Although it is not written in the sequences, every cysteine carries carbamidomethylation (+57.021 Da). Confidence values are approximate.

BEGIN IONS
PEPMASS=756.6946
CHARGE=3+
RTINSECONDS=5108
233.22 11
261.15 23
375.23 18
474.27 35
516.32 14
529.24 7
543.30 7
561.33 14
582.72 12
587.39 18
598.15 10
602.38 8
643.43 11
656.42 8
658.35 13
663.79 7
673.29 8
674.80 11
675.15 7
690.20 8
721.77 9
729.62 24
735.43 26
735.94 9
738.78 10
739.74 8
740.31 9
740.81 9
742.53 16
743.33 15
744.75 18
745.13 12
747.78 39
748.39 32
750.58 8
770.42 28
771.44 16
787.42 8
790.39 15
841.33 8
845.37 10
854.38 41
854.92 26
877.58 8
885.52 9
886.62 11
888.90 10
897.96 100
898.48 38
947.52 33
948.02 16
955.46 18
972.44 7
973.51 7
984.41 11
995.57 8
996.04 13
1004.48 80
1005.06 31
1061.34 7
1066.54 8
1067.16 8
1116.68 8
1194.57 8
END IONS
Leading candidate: M[Oxidation]LNVSGAFHTPYM[Oxidation]EAAGAALGK, very high
Mods: oxidation on M1 and oxidation on M13; Molecular formula: C99H154N26O31S2; Mass error: -4.2 ppm; Matched intensity: 49%; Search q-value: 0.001; From protein: Malonyl-CoA:ACP transacylase (MAT) domain-containing protein (AB1Y20_014142, A0AB34IFB6); Residues: 360-381; Residues whose order the peaks leave open: M1-L2, G6-A7, F8-H9, P11-M13, G17-K22
Annotation:
233.22,a2
261.15,b2
375.23,b3
474.27,b4
516.32,y6
543.30,b5-18
561.33,b5
587.39,y7
598.15,y12^2
658.35,y8
770.42,y9-17
771.44,y9-17 M+1
787.42,y9
790.39,y15^2
841.33,b15^2
854.38,y17^2
897.96,y18^2
947.52,y19^2
955.46,b9-18
973.51,b9
995.57,y20-18^2
1004.48,y20^2
1194.57,y12

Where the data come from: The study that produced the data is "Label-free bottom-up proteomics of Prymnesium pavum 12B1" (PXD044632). Material from Prymnesium parvum was analysed. The sample: strain: 12B1; material: lyophilized cell pellet; extract: tryptic peptides (urea/SDS lysate). Proteolytic enzyme: trypsin. Peptides were fragmented with CID and the spectra were recorded on Orbitrap Fusion. Expect fragment mass errors of up to 0.5 m/z.